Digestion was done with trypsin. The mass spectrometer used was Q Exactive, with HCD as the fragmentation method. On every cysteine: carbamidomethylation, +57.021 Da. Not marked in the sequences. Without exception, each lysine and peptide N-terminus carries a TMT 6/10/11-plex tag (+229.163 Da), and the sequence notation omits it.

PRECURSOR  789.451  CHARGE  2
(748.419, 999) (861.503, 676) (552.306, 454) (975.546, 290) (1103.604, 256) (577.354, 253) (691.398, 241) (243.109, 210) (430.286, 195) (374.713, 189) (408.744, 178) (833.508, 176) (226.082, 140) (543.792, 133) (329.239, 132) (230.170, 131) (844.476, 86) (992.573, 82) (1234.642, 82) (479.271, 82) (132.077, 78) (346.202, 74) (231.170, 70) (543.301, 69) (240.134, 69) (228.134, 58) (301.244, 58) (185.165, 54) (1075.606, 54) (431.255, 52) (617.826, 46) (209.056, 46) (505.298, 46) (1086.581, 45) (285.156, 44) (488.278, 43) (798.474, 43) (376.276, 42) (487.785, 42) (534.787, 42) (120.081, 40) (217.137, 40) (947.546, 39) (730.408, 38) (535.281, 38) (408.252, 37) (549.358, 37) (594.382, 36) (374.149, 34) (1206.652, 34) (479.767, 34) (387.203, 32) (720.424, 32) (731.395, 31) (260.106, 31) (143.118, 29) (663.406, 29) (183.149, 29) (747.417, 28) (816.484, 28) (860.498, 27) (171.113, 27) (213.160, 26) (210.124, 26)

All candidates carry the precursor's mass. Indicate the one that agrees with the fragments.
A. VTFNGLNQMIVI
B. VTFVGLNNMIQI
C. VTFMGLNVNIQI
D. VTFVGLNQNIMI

A, that is, VTFNGLNQMIVI. Counting the matched b and y ions gives 10 for A, 3 for B, 3 for C and 3 for D.

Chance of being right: 99%
Fragment matches: 120.081 is imm. F, 143.118 is internal-GL-CO, 171.113 is internal-GL, 213.160 is y2-H2O, 228.134 is internal-LN, 230.170 is tag ion, 231.170 is y2, 243.109 is internal-NQ, 260.106 is internal-QM, 285.156 is internal-NGL, 301.244 is a1, 329.239 is b1, 374.149 is internal-NQM, 430.286 is b2, 549.358 is a3, 577.354 is b3, 663.406 is a4, 691.398 is b4, 720.424 is a5, 730.408 is b5-H2O, 731.395 is b5-NH3, 748.419 is b5, 833.508 is a6, 844.476 is b6-NH3, 861.503 is b6, 947.546 is a7, 975.546 is b7, 1075.606 is a8, 1086.581 is b8-NH3, 1103.604 is b8, 1206.652 is a9, 1234.642 is b9